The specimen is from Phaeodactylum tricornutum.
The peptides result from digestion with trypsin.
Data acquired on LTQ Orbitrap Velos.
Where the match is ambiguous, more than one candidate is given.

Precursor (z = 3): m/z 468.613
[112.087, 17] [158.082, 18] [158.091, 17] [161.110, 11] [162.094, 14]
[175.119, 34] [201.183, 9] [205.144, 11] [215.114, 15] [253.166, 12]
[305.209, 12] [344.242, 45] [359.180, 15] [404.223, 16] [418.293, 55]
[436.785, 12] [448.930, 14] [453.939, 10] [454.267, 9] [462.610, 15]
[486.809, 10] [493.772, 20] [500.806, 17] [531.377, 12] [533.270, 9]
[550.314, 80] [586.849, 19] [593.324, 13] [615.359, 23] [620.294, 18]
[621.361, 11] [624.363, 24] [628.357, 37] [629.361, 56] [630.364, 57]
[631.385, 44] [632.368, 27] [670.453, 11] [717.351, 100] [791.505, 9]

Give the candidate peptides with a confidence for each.
* [iTRAQ8plex]-IIRPSETAGR (almost certain)

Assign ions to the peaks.
112.09 [imm. R-NH3], 158.09 [y1-NH3], 175.12 [y1], 215.11 [y2-NH3], 305.21 [intact tag], 344.24 [b3²⁺], 359.18 [y7²⁺], 404.22 [y4], 418.29 [b1], 462.61 [precursor-H2O³⁺], 493.77 [y9²⁺], 500.81 [b6²⁺], 531.38 [b2], 533.27 [y5], 586.85 [b8²⁺], 615.36 [b9²⁺], 620.29 [y6], 670.45 [b3-NH3], 717.35 [y7]